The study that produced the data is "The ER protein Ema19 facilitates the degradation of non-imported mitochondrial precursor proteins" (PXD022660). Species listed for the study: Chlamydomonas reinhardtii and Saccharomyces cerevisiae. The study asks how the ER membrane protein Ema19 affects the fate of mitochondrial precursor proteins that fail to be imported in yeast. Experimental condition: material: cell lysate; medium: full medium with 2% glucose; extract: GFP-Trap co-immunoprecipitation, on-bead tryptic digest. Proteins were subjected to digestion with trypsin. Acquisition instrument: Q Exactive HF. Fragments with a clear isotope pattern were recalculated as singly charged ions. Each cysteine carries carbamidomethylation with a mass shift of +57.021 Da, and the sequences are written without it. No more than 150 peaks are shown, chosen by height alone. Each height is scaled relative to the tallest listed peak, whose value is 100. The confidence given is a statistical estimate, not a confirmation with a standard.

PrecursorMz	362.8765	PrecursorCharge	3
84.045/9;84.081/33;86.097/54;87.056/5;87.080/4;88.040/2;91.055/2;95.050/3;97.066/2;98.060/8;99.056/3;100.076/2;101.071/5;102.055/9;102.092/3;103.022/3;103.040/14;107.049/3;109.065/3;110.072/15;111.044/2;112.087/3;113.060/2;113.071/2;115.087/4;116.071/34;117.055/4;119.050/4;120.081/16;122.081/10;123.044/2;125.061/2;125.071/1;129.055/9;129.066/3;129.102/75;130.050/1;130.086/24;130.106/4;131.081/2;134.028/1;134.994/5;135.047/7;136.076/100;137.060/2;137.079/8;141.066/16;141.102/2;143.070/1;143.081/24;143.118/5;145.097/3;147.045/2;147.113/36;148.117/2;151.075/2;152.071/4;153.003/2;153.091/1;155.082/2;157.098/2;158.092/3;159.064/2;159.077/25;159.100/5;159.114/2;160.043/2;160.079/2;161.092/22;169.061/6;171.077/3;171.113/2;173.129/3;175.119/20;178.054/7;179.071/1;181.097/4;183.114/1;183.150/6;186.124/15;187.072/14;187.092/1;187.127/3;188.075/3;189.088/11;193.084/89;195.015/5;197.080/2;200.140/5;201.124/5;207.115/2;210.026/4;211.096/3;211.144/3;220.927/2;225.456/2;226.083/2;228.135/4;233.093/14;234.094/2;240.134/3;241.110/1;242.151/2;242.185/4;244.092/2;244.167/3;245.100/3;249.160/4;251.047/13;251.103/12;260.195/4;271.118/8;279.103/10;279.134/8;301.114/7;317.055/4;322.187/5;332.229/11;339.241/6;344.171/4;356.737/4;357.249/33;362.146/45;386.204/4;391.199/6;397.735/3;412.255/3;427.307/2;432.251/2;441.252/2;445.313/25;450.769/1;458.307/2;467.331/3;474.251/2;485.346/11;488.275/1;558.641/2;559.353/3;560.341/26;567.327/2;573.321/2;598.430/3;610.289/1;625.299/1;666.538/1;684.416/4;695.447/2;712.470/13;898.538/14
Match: STGENIKPLK (very high)
PTMs: none | Precursor mass error: -0.4 ppm | Matched intensity: 32% | Bond coverage: 7 of 9 | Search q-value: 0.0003 | Precursor neutral mass: 1085.608 Da | Residues the ladder does not order: S1-T2, G3-E4
Annotated peaks: 84.045 imm. E-H2O, 84.081 imm. K-NH3, 86.097 imm. L/I, 87.056 imm. N, 102.055 imm. E, 129.102 y1-H2O, 130.086 y1-NH3, 130.106 y1-H2O 13C, 147.113 y1, 148.117 y1 13C, 161.092 a2, 171.077 b2-H2O, 189.088 b2, 242.185 y2-H2O, 260.195 y2, 301.114 internal GEN, 339.241 y3-H2O, 356.737 y6^2, 357.249 y3, 412.255 y7-H2O^2, 441.252 y8-NH3^2, 467.331 y4-H2O, 485.346 y4, 598.430 y5, 695.447 y6-NH3, 712.470 y6, 898.538 y8